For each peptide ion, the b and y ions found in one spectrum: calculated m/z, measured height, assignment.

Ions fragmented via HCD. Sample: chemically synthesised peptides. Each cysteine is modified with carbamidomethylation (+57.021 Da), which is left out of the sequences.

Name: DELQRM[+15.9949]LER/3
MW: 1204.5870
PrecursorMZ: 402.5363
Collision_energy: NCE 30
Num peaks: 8
175.119 29 y1
245.077 44 b2
304.162 10 y2
360.695 23 y5++
424.724 58 y6++
481.266 100 y7++
545.787 10 y8++
564.281 4 y4

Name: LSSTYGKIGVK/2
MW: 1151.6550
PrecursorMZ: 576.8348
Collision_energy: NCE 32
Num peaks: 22
147.113 41 y1
201.123 56 b2
246.181 6 y2
288.155 2 b3
303.203 25 y3
382.737 19 y7++
389.203 3 b4
416.287 26 y4
433.261 25 y8++
476.777 74 y9++
520.293 90 y10++
544.382 10 y5
552.266 2 b5
601.403 91 y6
737.383 11 b7
764.466 94 y7
850.467 6 b8
865.514 54 y8
907.488 6 b9
952.546 100 y9
1006.557 6 b10
1039.578 62 y10

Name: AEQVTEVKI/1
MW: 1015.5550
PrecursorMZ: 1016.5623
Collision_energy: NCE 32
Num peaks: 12
201.087 17 b2
260.197 30 y2
329.146 100 b3
359.265 20 y3
428.214 45 b4
488.308 11 y4
529.262 33 b5
589.356 36 y5
658.304 55 b6
688.424 6 y6
757.373 30 b7
816.483 8 y7

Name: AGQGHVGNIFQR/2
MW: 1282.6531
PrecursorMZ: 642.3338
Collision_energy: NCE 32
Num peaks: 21
129.066 3 b2
175.119 12 y1
257.124 3 b3
303.178 5 y2
314.146 2 b4
450.246 11 y3
451.205 26 b5
485.764 24 y8++
514.275 18 y9++
550.273 23 b6
563.330 6 y4
578.305 6 y10++
606.815 14 y11++
677.373 8 y5
721.338 4 b8
734.394 100 y6
833.463 63 y7
970.522 16 y8
981.490 4 b10
1027.543 22 y9
1109.549 3 b11

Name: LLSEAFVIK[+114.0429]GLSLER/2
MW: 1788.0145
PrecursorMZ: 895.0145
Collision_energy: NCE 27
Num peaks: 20
175.119 14 y1
227.175 23 b2
304.162 16 y2
504.278 35 y4
514.287 12 b5
617.362 12 y5
661.356 18 b6
674.383 100 y6
760.424 23 b7
781.930 49 y13++
838.473 20 y14++
916.521 81 y7
1029.605 97 y8
1115.646 19 b9
1128.674 59 y9
1172.667 15 b10
1275.742 46 y10
1285.751 15 b11
1346.779 23 y11
1562.854 19 y13

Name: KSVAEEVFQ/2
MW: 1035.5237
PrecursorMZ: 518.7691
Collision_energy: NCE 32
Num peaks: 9
147.076 100 y1
258.145 2 b5++
294.145 51 y2
315.203 3 b3
386.240 5 b4
515.282 9 b5
644.325 27 b6
743.393 63 b7
890.462 30 b8

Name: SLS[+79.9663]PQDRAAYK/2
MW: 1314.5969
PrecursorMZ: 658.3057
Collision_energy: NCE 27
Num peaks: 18
147.113 24 y1
201.123 14 b2
310.176 20 y2
368.122 19 b3
381.213 7 y3
452.250 4 y4
474.749 100 y8++
558.248 28 y9++
593.233 3 b5
608.352 21 y5
708.260 5 b6
723.378 10 y6
851.437 3 y7
864.361 4 b7
948.490 61 y8
1006.435 12 b9
1115.488 4 y9
1169.499 11 b10

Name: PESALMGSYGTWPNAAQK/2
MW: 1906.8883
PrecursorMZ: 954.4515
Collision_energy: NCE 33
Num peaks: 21
147.113 5 y1
227.103 29 b2
275.171 8 y2
314.135 28 b3
346.208 10 y3
385.172 34 b4
417.246 9 y4
498.256 23 b5
531.289 3 y5
628.341 100 y6
686.318 3 b7
773.350 3 b8
814.421 19 y7
915.468 7 y8
972.490 21 y9
1094.482 2 b11
1135.553 12 y10
1222.585 7 y11
1279.607 33 y12
1410.647 18 y13
1523.731 4 y14

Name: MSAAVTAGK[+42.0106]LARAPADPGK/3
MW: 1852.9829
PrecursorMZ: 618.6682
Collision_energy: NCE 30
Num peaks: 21
147.113 8 y1
204.134 7 y2
219.080 12 b2
290.117 17 b3
301.187 100 y3
361.154 16 b4
416.214 2 y4
460.222 3 b5
584.304 6 y6
611.849 10 y12++
647.367 12 y13++
655.341 3 y7
697.891 45 y14++
747.425 25 y15++
782.944 16 y16++
811.442 3 y8
818.462 17 y17++
861.979 12 y18++
882.479 3 y9
995.563 3 y10
1222.690 2 y12